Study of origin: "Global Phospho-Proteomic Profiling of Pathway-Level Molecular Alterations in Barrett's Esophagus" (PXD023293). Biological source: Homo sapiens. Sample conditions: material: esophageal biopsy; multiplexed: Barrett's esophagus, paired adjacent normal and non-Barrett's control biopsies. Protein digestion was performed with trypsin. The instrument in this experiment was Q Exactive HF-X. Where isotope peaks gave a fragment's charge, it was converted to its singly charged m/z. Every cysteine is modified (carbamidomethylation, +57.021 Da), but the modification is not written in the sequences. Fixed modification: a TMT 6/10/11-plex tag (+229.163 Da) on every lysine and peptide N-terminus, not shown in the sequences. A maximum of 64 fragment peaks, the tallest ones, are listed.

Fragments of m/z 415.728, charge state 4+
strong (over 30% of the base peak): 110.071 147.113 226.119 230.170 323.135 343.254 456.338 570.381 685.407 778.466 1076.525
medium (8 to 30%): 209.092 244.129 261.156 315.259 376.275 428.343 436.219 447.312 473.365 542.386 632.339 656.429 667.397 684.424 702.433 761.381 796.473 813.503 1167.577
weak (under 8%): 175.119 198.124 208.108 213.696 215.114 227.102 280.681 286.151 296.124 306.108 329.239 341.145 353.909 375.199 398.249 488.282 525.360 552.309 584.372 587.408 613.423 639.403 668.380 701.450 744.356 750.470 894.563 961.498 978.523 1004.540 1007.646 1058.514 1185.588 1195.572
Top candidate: RMDEISDHAK
Assignment confidence: 0.99
Could also be: none close
Modified residues: only the fixed ones | Formula: C64[13C]8H120N18[15N]2O22S | Bonds covered: 6 of 9 | Species: Homo sapiens | Precursor neutral mass: 1658.883 Da | Order taken from the database: R1-D3, I5-S6
Peaks accounted for: 376.28 y1, 447.31 y2, 584.37 y3, 632.34 b3, 761.38 b4, 961.50 b6, 1076.53 b7, 744.36 b4-NH3, 1058.51 b7-H2O, 1195.57 b8-H2O, 110.07 imm H, 230.17 intact tag